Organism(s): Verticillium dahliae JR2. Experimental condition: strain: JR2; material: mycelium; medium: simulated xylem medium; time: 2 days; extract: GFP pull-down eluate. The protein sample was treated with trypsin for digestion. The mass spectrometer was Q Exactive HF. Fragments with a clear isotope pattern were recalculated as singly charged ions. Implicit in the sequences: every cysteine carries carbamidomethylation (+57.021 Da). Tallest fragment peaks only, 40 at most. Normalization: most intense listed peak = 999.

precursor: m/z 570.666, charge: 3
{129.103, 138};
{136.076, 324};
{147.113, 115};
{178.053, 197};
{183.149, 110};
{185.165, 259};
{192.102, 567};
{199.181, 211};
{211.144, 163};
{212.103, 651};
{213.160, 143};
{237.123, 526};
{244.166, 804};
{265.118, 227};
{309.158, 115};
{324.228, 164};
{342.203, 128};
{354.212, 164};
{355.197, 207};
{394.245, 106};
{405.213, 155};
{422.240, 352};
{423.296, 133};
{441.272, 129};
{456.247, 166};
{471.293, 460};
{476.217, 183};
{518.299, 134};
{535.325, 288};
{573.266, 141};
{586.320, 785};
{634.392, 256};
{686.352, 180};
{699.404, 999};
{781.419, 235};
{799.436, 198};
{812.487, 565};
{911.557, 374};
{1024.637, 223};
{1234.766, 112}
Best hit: YTPNPLLVIIDVQPK (almost certain)
Elemental formula: C81H132N18O22; Theoretical neutral mass: 1708.9764 Da; Bond coverage: 11 of 14; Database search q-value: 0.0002; Protein match: MPN domain-containing protein (BJF96_g1244, A0A366PLS8); Observed mass: 1708.976 Da; Order taken from the database: Y1-T2, P3-N4, V12-Q13
Ion assignments:
699.40 y6
244.17 y2
586.32 y5
212.10 int(PN)
812.49 y7
237.12 a2
471.29 y4
911.56 y8
422.24 int(PNPL)
136.08 Imm-Y
535.33 int(PNPLL)
185.17 int(LV-CO)
634.39 int(PNPLLV)
781.42 b7-H2O
265.12 b2
1024.64 y9
355.20 y3-NH3
799.44 b7
476.22 b4
686.35 b6
456.25 int(IDVQ)
354.21 y3-H2O
324.23 int(PLL)
211.14 int(PL)
213.16 int(LV)
573.27 b5
129.10 y1-H2O
423.30 int(PLLV)
441.27 int(VIID)
342.20 int(IID)
309.16 int(PNP)
147.11 y1
183.15 int(PL-CO)